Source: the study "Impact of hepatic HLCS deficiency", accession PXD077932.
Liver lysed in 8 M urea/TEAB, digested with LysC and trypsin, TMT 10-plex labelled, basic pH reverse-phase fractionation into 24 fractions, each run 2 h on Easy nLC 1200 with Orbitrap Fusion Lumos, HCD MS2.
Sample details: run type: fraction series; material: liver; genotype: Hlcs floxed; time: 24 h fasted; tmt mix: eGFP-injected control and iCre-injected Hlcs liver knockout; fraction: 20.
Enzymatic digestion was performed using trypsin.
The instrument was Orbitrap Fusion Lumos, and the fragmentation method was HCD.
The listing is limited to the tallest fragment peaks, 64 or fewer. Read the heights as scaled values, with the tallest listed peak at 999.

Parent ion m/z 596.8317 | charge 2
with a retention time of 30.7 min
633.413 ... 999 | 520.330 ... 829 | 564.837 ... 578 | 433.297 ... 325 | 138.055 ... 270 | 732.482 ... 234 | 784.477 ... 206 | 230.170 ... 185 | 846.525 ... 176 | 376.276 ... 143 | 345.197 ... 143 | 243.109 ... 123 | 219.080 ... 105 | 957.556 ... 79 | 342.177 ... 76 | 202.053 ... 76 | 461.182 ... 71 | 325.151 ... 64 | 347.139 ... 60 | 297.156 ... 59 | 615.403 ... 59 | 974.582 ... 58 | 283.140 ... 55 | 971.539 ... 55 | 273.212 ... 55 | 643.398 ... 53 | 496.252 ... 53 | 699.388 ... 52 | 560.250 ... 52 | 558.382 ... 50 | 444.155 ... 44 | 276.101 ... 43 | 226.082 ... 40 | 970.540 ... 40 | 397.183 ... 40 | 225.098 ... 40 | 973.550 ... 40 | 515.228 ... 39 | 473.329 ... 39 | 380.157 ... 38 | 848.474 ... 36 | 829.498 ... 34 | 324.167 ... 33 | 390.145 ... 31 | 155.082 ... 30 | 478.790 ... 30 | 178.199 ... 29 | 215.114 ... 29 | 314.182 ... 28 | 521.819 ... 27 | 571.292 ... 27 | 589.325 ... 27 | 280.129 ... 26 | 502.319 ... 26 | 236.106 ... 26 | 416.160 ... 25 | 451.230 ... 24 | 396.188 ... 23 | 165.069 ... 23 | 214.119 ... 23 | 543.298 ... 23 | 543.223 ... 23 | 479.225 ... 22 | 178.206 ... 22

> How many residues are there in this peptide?
A total of 9 residues.

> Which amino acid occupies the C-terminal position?
Lysine, symbol K.

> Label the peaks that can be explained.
{"155.082": "b2-CH4SO", "214.119": "int(NV)", "215.114": "int(QN-CO)", "219.080": "b2", "230.170": "tag ion", "243.109": "int(QN)", "276.101": "int(M[+15.9949]Q)", "283.140": "b3-CH4SO", "342.177": "int(QNV)", "347.139": "b3", "376.276": "y1", "390.145": "int(M[+15.9949]QN)", "397.183": "b4-CH4SO", "433.297": "y2", "444.155": "b4-NH3", "461.182": "b4", "478.790": "y7-H2O++", "496.252": "b5-CH4SO", "502.319": "y3-H2O", "520.330": "y3", "543.223": "b5-NH3", "560.250": "b5", "615.403": "y4-H2O", "633.413": "y4", "732.482": "y5", "829.498": "y6-NH3", "846.525": "y6", "957.556": "y7-NH3", "974.582": "y7"}

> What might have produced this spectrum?
AM[+15.9949]QNVLSGK[+229.1629]
Match probability: 99%
Lower-ranked matches: n/a

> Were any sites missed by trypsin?
The peptide contains none.

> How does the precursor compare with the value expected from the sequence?
Theoretical m/z = 596.8315, thus error = +0.3 ppm.